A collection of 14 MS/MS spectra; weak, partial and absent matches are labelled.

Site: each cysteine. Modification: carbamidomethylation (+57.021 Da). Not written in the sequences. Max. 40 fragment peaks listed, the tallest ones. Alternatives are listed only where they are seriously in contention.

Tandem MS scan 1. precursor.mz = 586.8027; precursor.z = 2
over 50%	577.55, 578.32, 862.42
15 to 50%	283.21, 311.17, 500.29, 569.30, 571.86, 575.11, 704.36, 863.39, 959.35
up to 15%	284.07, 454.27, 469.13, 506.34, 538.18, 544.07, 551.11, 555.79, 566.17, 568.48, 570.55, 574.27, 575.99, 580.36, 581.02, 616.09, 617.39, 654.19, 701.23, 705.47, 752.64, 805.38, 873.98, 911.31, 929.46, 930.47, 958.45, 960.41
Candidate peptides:
- YFGTSYPLPK | 0.99
Backbone bonds with an ion: 6 of 9; Stretches of unproven order: Y1-F2, P7-L8, P9-K10
Fragment matches: a2 = 283.21, b2 = 311.17, y4 = 454.27, b4 = 469.13, b5-H2O = 538.18, parent-H2O^2+ = 577.55, y5 = 617.39, b6-H2O = 701.23, y6 = 704.36, y6 iso1 = 705.47, y7 = 805.38, y8 = 862.42, y8 iso1 = 863.39, b8-H2O = 911.31, b8 = 929.46, b8 iso1 = 930.47

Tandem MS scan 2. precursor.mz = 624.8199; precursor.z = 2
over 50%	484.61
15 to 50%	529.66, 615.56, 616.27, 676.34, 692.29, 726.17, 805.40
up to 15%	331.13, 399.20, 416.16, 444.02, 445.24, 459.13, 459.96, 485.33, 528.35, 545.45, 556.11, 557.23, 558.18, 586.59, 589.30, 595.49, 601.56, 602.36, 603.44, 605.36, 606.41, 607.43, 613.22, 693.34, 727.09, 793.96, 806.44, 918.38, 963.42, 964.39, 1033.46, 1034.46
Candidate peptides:
- TNDILSDEITK | 0.99
Backbone bonds with an ion: 5 of 10; Stretches of unproven order: T1-N2, D7-K11
Fragment matches: b3 = 331.13, a4 = 416.16, b4 = 444.02, b5 = 557.23, y5 = 605.36, parent-H2O^2+ = 615.56, y6 = 692.29, y6 iso1 = 693.34, y7 = 805.40, y7 iso1 = 806.44, y8 = 918.38, y9 = 1033.46, y9 iso1 = 1034.46

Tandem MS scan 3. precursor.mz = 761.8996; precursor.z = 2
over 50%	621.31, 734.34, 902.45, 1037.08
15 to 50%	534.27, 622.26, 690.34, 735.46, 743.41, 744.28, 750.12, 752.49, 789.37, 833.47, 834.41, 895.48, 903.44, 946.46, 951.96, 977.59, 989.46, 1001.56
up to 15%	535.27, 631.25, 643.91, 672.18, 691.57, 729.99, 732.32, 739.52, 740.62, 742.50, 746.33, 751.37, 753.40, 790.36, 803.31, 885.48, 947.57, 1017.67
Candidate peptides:
- YVDQALVISPDFR | 0.99
Backbone bonds with an ion: 6 of 12; Stretches of unproven order: Y1-Q4, P10-R13
Fragment matches: y4 = 534.27, y4 iso1 = 535.27, y5 = 621.31, y5 iso1 = 622.26, b6 = 690.34, y6 = 734.34, y6 iso1 = 735.46, b7 = 789.37, b7 iso1 = 790.36, y7 = 833.47, y7 iso1 = 834.41, b8 = 902.45, b8 iso1 = 903.44, y8 = 946.46, y8 iso1 = 947.57, b9 = 989.46, y9 = 1017.67

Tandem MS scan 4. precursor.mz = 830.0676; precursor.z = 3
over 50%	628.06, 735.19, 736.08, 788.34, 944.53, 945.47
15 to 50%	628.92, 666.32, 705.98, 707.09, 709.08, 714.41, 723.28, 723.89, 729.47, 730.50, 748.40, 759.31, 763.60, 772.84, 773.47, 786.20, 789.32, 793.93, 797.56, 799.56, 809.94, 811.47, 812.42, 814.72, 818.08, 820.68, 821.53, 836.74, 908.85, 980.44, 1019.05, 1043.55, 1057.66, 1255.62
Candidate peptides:
- LMNENDVTSAEQIVGVPASAEGEK | 0.90
Backbone bonds with an ion: 4 of 23; Stretches of unproven order: L1-V7, T8-I13, G15-V16, P17-K24
Fragment matches: b13-H2O^2+ = 714.41, b13^2+ = 723.28, b14^2+ = 772.84, y8 = 788.34, y8 iso1 = 789.32, y17^2+ = 836.74, y10 = 944.53, y11 = 1043.55

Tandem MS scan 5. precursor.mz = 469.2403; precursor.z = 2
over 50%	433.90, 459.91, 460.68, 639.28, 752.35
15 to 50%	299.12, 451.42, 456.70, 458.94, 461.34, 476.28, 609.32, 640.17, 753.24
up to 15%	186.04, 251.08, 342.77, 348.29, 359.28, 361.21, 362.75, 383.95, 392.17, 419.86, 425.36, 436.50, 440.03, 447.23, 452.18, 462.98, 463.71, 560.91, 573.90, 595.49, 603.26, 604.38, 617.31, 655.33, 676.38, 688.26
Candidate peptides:
- GQIYDVSR | 0.99
Backbone bonds with an ion: 5 of 7; Stretches of unproven order: G1-Q2, S7-R8
Fragment matches: b2 = 186.04, b3 = 299.12, y3 = 361.21, parent-H2O^2+ = 460.68, y4 = 476.28, y5 = 639.28, y5 iso1 = 640.17, b6 = 676.38, y6 = 752.35, y6 iso1 = 753.24

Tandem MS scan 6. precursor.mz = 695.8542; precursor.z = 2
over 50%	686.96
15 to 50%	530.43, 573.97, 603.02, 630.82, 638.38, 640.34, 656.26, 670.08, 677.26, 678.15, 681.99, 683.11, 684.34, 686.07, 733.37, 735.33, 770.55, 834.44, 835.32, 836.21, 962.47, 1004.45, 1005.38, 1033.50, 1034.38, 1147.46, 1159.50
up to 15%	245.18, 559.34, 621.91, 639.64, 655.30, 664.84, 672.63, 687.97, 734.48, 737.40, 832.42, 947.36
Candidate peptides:
- MLIASDTEQAVGR | 0.99
Backbone bonds with an ion: 5 of 12; Stretches of unproven order: M1-L2, S5-E8, Q9-V11, G12-R13
Fragment matches: b2 = 245.18, y5 = 530.43, y11^2+ = 573.97, parent-H2O^2+ = 686.96, y9 = 962.47, y10 = 1033.50, y10 iso1 = 1034.38, b11 = 1159.50

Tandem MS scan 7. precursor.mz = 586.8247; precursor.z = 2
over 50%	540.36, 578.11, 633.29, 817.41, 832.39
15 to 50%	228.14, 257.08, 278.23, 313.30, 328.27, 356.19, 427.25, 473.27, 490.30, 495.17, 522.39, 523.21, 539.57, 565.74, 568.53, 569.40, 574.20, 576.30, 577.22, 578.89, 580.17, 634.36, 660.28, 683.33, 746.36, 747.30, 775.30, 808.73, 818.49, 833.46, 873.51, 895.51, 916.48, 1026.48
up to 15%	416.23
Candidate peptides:
- ANAVALGNALMK | 0.99
Backbone bonds with an ion: 7 of 11; Stretches of unproven order: A1-A3, N8-L10
Fragment matches: b3 = 257.08, y2 = 278.23, b4 = 356.19, b5 = 427.25, b6-NH3 = 523.21, b6 = 540.36, y5 = 576.30, parent-H2O^2+ = 578.11, b7-NH3 = 580.17, y6 = 633.29, y6 iso1 = 634.36, a8 = 683.33, y7 = 746.36, y7 iso1 = 747.30, y8 = 817.41, y8 iso1 = 818.49, b10 = 895.51, y9 = 916.48, b11 = 1026.48

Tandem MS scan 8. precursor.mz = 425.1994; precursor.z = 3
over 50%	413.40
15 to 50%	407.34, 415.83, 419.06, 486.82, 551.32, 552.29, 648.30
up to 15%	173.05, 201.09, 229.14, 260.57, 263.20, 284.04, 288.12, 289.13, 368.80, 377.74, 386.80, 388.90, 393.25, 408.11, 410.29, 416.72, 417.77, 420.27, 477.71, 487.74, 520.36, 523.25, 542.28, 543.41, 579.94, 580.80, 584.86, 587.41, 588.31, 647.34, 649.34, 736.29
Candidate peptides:
- DGESHLDTMLR | 0.99
Backbone bonds with an ion: 6 of 10; Stretches of unproven order: S4-D7, L10-R11
Fragment matches: b2 = 173.05, b3-H2O = 284.04, y2 = 288.12, b7^2+ = 377.74, y3 = 419.06, y8^2+ = 486.82, y4 = 520.36, y9^2+ = 551.32, y10^2+ = 579.94, b7-H2O = 736.29

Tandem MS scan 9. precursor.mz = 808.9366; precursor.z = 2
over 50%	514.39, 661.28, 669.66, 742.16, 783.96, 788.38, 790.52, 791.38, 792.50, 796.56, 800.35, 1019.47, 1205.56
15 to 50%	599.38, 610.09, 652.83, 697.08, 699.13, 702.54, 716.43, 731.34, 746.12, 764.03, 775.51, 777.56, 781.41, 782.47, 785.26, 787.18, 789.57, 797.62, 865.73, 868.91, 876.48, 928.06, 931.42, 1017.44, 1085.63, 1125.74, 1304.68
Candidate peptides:
- NVVVEEASKFPELR | 0.99
Backbone bonds with an ion: 6 of 13; Stretches of unproven order: N1-V2, E5-A7, S8-K9, P11-R14
Fragment matches: y4 = 514.39, y11^2+ = 652.83, y5 = 661.28, y12^2+ = 702.54, y7 = 876.48, y10 = 1205.56, y11 = 1304.68

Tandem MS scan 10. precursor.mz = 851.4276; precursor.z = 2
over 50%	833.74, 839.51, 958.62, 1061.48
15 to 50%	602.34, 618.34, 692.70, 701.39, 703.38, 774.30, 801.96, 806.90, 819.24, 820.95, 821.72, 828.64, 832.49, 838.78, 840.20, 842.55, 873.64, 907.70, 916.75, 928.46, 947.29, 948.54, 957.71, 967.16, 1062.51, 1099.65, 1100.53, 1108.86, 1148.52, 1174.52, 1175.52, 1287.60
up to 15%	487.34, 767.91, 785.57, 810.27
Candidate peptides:
- EGVELLNDDVMQALR | 0.99
Backbone bonds with an ion: 6 of 14; Stretches of unproven order: E1-E4, N7-D8, D9-V10, Q12-R15
Fragment matches: y4 = 487.34, y5 = 618.34, y7 = 832.49, parent-H2O^2+ = 842.55, y9 = 1061.48, y9 iso1 = 1062.51, y10 = 1174.52, y10 iso1 = 1175.52, y11 = 1287.60

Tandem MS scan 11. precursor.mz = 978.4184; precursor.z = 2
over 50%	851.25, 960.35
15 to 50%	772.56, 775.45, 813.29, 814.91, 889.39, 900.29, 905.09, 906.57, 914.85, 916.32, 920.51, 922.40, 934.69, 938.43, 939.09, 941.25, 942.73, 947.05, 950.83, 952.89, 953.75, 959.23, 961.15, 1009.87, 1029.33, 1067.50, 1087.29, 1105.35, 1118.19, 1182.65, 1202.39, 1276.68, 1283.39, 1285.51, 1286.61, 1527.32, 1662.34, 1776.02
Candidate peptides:
- VEEALEAM[Oxidation]SEPEAM[Oxidation]EMK | 0.55
- VEEALEAM[Oxidation]SEPEAMEM[Oxidation]K | 0.35
Fragment matches (top candidate): y7 = 851.25, b8 = 889.39, y9 = 1067.50, b10 = 1105.35, b11 = 1202.39, y11 = 1285.51

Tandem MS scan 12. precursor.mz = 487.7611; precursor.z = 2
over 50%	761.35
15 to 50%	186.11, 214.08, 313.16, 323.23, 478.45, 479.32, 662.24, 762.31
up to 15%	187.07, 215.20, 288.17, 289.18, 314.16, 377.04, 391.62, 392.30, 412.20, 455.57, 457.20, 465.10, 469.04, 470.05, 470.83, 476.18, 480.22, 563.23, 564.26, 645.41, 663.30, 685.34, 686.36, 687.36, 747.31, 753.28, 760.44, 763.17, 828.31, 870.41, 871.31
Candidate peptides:
- NVVVEEASK | 0.99
Backbone bonds with an ion: 4 of 8; Stretches of unproven order: N1-V2, E5-S8
Fragment matches: a2 = 186.11, b2 = 214.08, y3-NH3 = 288.17, b3 = 313.16, b4 = 412.20, parent-H2O^2+ = 478.45, y5 = 563.23, y5 iso1 = 564.26, y6 = 662.24, y6 iso1 = 663.30, y7 = 761.35, y7 iso1 = 762.31, b8 = 828.31

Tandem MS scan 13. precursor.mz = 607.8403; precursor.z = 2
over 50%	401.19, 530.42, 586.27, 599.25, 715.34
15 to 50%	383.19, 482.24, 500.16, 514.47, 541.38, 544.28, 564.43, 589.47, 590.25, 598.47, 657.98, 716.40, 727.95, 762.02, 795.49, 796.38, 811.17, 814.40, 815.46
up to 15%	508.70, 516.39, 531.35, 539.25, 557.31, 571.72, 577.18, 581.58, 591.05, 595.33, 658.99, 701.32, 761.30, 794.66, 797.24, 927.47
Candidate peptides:
- SVTIVGGSIPER | 0.99
Backbone bonds with an ion: 6 of 11; Stretches of unproven order: V2-T3, G7-S8, I9-R12
Fragment matches: b4-H2O or y3-H2O = 383.19, y3 or b4 = 401.19, b5-H2O = 482.24, b5 = 500.16, b6-H2O = 539.25, b6 = 557.31, y11^2+ = 564.43, parent-H2O^2+ = 599.25, b8 = 701.32, y7 = 715.34, y7 iso1 = 716.40, b9-H2O = 796.38, b9-H2O iso1 = 797.24, y8 = 814.40, y8 iso1 = 815.46, y9 = 927.47

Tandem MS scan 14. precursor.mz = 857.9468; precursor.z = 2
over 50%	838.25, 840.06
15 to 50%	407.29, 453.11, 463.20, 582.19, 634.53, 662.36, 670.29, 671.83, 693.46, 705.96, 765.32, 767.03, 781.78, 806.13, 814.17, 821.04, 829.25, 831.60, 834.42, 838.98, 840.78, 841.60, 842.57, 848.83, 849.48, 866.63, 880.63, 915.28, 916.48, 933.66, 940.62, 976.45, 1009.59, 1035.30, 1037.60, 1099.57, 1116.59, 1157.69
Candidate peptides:
- [Gln->pyro-Glu]-QDLIESLGTIAQSGTAK | 0.90
Backbone bonds with an ion: 6 of 16; Stretches of unproven order: Q1-I4, S6-L7, G8-T9, A11-Q12, S13-K17
Fragment matches: b4 = 453.11, y5 = 463.20, b5 = 582.19, y7 = 662.36, b7-NH3 = 765.32, parent-H2O^2+ = 848.83, y10-NH3 = 916.48, y10 = 933.66, b9 = 940.62, y12-NH3 = 1116.59

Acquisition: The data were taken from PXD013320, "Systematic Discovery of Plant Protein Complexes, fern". The biological source of the sample is Ceratopteris richardii. Enzymatic digestion was performed using trypsin. Mass spectrometer used: Orbitrap Fusion. Expect fragment mass errors of up to 0.5 m/z.